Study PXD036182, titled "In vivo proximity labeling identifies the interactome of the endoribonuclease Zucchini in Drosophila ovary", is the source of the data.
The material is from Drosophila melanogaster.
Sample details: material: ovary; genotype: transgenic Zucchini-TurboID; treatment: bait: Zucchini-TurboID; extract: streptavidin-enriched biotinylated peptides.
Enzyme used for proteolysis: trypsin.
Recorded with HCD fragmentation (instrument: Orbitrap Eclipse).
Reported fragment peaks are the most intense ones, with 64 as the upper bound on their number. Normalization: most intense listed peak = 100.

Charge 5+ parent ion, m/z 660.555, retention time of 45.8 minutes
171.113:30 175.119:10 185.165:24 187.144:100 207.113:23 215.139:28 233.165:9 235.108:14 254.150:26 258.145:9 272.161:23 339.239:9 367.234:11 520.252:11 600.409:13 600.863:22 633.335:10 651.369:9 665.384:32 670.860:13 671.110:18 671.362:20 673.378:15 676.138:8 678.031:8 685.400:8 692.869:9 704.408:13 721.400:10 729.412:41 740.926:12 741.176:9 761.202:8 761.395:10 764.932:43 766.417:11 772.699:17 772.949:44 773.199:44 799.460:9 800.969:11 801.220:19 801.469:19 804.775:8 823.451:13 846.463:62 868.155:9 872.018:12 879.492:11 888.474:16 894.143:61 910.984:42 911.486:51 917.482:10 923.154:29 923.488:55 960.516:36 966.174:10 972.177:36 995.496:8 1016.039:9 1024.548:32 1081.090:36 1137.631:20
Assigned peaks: y1 +R = 175.119, y12++ = 600.863, y13++ +E = 665.384, y14++ +Q = 729.412, y15++ +A = 764.932, y16++ +Y = 846.463, y17++ +E = 910.984, y18++ +V = 960.516, y19++ +Q = 1024.548, y20++ +L = 1081.090, y21++ +L = 1137.631, y23+++ +GH = 823.451, y25+++ +PD = 894.143, y26+++ +S = 923.154, y27+++ +F = 972.177, b2 +AV = 171.113, b3 +T = 272.161, y19-NH3++ = 1016.039, b3-H2O = 254.150, b4-H2O = 367.234, internal TI-CO = 187.144, internal FS-CO = 207.113, internal TI = 215.139, internal FS = 235.108, internal PDGHL = 520.252, internal PDGHLL = 633.335, y17++ isotope = 911.486, y26+++ isotope = 923.488
Proposed peptides:
- AVTIFSPDGHLLQVEYAQEAVRKGSTAVGVR - 99%
Formula: C146H236N42O45
Calculated mass: 3297.7470 Da
Backbone bonds with an ion: 17 of 30
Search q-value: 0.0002
Species: Drosophila melanogaster
Observed mass: 3297.739 Da
Order taken from the database: A1-V2, P7-D8, G9-H10, A20-V30